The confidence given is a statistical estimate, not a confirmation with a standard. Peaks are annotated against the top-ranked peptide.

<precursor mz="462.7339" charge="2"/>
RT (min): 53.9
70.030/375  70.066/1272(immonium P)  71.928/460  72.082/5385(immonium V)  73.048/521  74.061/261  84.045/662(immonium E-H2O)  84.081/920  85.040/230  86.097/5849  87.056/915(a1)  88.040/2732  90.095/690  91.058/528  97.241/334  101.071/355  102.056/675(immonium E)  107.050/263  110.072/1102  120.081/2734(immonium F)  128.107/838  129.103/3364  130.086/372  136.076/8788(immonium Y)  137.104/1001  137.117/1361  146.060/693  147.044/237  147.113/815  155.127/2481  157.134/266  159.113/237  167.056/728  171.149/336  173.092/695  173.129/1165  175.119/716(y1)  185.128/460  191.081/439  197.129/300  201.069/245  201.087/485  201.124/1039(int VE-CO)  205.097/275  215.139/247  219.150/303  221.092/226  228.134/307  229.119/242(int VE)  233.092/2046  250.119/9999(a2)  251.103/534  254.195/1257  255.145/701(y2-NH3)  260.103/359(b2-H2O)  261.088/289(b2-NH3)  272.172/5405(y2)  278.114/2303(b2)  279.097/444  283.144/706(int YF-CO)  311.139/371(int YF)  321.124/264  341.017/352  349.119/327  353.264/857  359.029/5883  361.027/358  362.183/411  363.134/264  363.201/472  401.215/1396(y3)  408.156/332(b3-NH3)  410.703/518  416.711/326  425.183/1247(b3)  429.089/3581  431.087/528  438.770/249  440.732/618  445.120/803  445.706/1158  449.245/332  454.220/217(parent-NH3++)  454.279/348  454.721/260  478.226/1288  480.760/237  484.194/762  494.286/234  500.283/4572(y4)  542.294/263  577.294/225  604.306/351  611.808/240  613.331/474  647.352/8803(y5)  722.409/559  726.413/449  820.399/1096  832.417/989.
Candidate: NYFVEPR
Estimated confidence: confident
Alternative assignments: none found
Molecular formula: C43H61N11O12; From protein: Complex I assembly factor Egm, mitochondrial (Egm, Q5U117); Species: Drosophila melanogaster; Precursor neutral mass: 923.453 Da; Order taken from the database: N1-Y2

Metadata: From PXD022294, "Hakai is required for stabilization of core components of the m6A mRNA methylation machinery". Sample source (organism): Drosophila melanogaster. Recorded for this sample: strain: S2R+; material: cells; silac mix: Hakai knockdown (heavy) vs lacZ control knockdown (light), forward. Enzyme: trypsin. Recorded with HCD fragmentation (instrument: Q Exactive Plus).